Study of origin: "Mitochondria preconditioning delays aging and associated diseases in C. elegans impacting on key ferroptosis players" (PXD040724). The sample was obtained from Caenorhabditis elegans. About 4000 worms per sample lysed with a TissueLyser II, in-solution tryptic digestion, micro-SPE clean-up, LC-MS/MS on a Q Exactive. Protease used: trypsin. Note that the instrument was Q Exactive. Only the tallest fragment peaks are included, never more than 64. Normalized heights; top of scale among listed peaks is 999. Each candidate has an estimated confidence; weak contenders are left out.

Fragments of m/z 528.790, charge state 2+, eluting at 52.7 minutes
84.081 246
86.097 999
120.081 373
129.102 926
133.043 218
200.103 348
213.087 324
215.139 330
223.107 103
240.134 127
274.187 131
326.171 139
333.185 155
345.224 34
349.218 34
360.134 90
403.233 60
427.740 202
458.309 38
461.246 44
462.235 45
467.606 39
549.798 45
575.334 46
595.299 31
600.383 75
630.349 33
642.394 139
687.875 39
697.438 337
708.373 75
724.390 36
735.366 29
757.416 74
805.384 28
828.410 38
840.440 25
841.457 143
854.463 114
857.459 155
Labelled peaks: 86.097 [imm(L/I)], 133.043 [imm(C(cam))], 200.103 [b2], 240.134 [int. PAA], 345.224 [y3], 349.218 [y7^2], 360.134 [b3], 458.309 [y4], 600.383 [y6], 697.438 [y7], 840.440 [y8-17], 857.459 [y8]
Best hit: AQC(cam)PAALGLR
Certainty: 90%
PTMs: carbamidomethylation on C3
Monoisotopic mass: 1055.5546 Da
Intensity explained: 38%
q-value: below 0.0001
Protein's organism: Caenorhabditis elegans
Residues the ladder does not order: A1-Q2, G8-R10